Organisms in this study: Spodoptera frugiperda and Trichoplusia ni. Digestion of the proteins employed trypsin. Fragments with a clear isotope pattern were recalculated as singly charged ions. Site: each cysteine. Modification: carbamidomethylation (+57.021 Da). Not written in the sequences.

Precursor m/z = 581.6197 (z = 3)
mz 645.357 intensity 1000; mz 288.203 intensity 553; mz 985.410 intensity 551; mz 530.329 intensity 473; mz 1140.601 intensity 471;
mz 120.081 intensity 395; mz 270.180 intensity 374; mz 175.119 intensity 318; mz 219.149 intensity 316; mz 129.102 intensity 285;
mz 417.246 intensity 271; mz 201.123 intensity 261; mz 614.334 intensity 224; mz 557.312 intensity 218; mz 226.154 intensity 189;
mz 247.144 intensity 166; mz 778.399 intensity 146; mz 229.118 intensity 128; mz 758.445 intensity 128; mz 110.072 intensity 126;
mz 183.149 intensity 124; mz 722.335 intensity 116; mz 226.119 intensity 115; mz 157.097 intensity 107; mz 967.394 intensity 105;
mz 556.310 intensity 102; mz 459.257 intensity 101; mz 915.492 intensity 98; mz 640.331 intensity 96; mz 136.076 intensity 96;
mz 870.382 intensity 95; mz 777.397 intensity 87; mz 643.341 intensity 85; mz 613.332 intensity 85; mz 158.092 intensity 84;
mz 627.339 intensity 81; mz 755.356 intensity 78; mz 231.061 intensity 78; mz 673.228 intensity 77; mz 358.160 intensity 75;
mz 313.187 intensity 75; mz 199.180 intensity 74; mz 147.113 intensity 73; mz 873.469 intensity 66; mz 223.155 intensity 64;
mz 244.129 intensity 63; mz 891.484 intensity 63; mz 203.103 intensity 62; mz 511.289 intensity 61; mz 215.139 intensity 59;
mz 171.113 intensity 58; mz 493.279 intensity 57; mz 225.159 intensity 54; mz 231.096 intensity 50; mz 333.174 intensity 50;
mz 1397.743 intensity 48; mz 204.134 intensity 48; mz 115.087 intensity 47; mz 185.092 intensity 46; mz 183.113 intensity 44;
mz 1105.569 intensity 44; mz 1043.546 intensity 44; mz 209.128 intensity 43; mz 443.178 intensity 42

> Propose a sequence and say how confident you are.
1. KPSPTEDDDIDLELR (confidence 0.99)

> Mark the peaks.
175.119 y1, 288.203 y2, 417.246 y3, 209.128 y3^2, 530.329 y4, 645.357 y5, 758.445 y6, 873.469 y7, 226.154 b2, 313.187 b3, 157.097 b3^2, 511.289 b5, 640.331 b6, 755.356 b7, 870.382 b8, 985.410 b9, 158.092 y1-NH3, 493.279 b5-H2O, 247.144 b5-H2O^2, 967.394 b9-H2O, 185.092 internal PS, 201.123 internal DI-CO, 203.103 internal TE-CO, 229.118 internal DI, 231.061 internal DD, 231.096 internal TE, 358.160 internal DLE, 443.178 internal PTED, 673.228 internal PTEDDD

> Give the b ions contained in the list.
b2, b3, b5, b6, b7, b8 and b9.

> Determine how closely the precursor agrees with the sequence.
The theoretical value, m/z 581.6196, yields a relative error of +0.1 ppm.

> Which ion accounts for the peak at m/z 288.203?
m/z 288.203 is due to y2, that is, the last 2 residues (LR), charge 1+.